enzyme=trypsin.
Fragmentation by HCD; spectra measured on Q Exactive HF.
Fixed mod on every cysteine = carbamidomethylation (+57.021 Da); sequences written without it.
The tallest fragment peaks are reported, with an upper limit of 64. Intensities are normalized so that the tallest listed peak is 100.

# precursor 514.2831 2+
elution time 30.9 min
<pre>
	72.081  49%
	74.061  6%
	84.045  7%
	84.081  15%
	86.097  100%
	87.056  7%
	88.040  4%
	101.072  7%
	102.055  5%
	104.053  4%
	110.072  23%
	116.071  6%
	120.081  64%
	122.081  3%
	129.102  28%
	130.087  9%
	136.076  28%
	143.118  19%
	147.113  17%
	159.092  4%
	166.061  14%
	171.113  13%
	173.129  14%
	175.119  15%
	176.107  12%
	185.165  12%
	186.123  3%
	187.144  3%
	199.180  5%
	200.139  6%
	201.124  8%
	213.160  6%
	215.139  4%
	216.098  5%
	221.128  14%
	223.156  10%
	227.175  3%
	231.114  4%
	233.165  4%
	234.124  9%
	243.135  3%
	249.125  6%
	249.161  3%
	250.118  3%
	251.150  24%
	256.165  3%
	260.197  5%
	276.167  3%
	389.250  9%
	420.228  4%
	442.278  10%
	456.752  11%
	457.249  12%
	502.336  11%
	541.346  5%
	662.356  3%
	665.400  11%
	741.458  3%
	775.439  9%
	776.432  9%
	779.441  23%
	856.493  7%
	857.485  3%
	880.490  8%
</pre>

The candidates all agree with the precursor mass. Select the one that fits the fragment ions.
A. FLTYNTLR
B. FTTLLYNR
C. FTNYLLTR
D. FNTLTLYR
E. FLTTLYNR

C, that is, FTNYLLTR.

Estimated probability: 99%
Annotated peaks: L/I immonium = 86.097, F immonium = 120.081, Y immonium = 136.076, y6 = 779.441, y1 = 175.119, a2 = 221.128, y5 = 665.400, y4 = 502.336, y3 = 389.250, y7 = 880.490, N immonium = 87.056, T immonium = 74.061, b2 = 249.125, b2-H2O = 231.114, y2 = 276.167
Further peaks fit a co-eluting peptide: AVDSLVPIGR, charge 2, m/z 513.80; its peaks: b2 = 171.113, y4 = 442.278, y5 = 541.346, y7 = 741.458, y8 = 856.493